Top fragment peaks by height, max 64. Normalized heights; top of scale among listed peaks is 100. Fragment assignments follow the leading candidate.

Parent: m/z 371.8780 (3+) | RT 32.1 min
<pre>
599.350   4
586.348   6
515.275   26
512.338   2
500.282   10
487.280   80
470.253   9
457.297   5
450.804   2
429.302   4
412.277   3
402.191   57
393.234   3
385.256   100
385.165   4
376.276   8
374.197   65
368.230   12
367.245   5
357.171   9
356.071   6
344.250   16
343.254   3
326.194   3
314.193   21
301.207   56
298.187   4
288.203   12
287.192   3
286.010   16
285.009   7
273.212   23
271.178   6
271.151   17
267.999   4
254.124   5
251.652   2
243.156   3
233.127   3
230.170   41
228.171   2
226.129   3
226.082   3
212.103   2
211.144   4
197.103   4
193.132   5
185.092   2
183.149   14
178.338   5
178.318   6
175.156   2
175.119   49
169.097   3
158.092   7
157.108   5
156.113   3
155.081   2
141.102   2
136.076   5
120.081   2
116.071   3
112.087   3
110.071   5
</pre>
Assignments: 175.119: y1, 288.203: y2, 385.256: y3, 193.132: y3++, 500.282: y4, 599.350: y5, 271.151: b3, 402.191: b4, 515.275: b5, 470.253: b9++, 157.108: y1-H2O, 158.092: y1-NH3, 271.178: y2-NH3, 367.245: y3-H2O, 368.230: y3-NH3, 197.103: b2-NH3, 254.124: b3-NH3, 385.165: b4-NH3, 243.156: a3, 374.197: a4, 487.280: a5, 183.149: PL-CO internal, 211.144: PL internal, 112.087: Imm-R-NH3
Best candidate: RGGMIVDPLR
Confidence: 99%
PTMs: none | Mass error: -0.2 ppm | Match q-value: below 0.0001 | Source protein: Proteasome inhibitor PI31 subunit (PSMF1, Q92530) | Position in protein: 205-214 | Neutral mass: 1112.612 Da | Order not fixed by the main ion series: R1-G3

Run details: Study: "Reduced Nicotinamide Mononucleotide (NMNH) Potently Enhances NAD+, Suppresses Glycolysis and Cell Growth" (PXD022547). Origin (species): Homo sapiens. Sample conditions: material: cultured cells. Protease used: trypsin. Acquisition details: instrument Orbitrap Fusion Lumos, fragmentation HCD.